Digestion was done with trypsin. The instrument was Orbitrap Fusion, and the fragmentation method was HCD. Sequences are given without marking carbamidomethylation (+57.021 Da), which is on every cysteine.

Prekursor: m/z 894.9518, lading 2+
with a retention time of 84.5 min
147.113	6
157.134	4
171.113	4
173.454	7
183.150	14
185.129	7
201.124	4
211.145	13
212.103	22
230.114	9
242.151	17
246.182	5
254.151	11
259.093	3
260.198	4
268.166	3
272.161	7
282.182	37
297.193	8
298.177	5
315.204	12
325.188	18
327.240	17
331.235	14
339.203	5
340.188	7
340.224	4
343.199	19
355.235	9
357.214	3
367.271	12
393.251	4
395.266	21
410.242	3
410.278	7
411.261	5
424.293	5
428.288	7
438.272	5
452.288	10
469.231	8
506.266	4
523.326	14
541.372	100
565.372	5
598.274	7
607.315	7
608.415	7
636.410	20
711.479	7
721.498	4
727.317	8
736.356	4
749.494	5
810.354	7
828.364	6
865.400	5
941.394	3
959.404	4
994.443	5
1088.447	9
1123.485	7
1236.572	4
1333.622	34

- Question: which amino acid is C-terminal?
  Lysine (K)

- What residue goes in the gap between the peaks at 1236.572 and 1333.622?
  With a residue mass of 97.053, proline (P) matches the gap of 97.050.

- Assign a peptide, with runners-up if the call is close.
  1. IGTALPLEEEETMEVK: 0.99

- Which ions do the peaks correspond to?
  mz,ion
147.11,y1
171.11,b2
212.10,internal-GTA-H2O
230.11,internal-GTA
246.18,y2
254.15,b3-H2O
272.16,b3
282.18,internal-ALP
315.20,a4
325.19,b4-H2O
340.19,internal-PLE
343.20,b4
357.21,y3-H2O
395.27,internal-ALPL
438.27,b5-H2O
469.23,internal-PLEE
506.27,y4
598.27,internal-PLEEE
607.32,y5
727.32,internal-PLEEEE
736.36,y6
865.40,y7
994.44,y8
1123.49,y9
1236.57,y10
1333.62,y11

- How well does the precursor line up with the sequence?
  Error +1.5 ppm vs. calculated m/z 894.9504.

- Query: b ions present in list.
  b2, b3 and b4.

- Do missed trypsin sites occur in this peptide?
  It has none.

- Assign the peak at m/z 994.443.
  It is y8 at m/z 994.443: the last 8 residues (EEETMEVK), charge 1+.